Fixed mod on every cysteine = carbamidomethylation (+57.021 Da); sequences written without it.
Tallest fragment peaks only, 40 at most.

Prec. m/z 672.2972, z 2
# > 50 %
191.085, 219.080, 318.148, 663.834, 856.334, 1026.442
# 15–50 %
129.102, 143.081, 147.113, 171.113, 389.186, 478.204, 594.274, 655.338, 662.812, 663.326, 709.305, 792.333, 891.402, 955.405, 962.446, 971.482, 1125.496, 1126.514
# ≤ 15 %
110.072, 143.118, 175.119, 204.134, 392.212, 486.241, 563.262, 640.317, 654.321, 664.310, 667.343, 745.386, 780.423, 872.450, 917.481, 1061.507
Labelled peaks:
147.113: y1
204.134: y2
392.212: y4
594.274: y6
709.305: y7
856.334: y8
955.405: y9
478.204: y9²⁺
1026.442: y10
563.262: y11²⁺
219.080: b2
318.148: b3
389.186: b4
129.102: y1-H2O
792.333: y8-CH4SO
891.402: y9-CH4SO
962.446: y10-CH4SO
1061.507: y11-CH4SO
191.085: a2
143.118: VA-CO internal
171.113: VA internal
Proposed peptides:
* SMVAVM(+15.99)DSDSTGK | confident
PTMs: oxidation on M6
Calculated mass: 1342.5745 Da
Precursor mass error: +4.0 ppm
Matched intensity: 66%
Bond coverage: 9 of 12
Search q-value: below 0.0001

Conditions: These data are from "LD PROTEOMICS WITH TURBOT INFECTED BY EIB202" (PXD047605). The sample comes from Scophthalmus maximus. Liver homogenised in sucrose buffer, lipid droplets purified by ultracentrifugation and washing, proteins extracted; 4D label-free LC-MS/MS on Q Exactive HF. Sample details: material: liver lipid droplets; time: 48 hours post-injection; treatment: PBS injection (control). Proteolysis was carried out with trypsin. Measured on Q Exactive HF (HCD).